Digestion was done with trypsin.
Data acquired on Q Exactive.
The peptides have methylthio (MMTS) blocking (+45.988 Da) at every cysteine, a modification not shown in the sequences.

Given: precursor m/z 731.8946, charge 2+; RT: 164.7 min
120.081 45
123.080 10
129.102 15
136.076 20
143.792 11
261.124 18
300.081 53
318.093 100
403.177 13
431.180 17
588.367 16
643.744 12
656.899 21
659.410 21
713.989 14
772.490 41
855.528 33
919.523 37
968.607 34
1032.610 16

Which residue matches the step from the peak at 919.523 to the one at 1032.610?
The match is leucine or isoleucine (L/I): gap 113.087, residue mass 113.084.

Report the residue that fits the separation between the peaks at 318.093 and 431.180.
A gap of 113.087 fits leucine or isoleucine (L/I), residue mass 113.084.

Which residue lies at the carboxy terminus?
The residue is lysine (K).

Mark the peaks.
mz,ion
129.102,y1-18
261.124,int. LM[+15.9949]
300.081,b3-18
318.093,b3
431.180,b4
588.367,y5
659.410,y6
772.490,y7
855.528,y8-64
919.523,y8
968.607,y9-64
1032.610,y9

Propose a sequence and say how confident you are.
* DSDILM[+15.9949]LATNLLK | 0.99

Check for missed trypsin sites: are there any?
Missed sites: 0.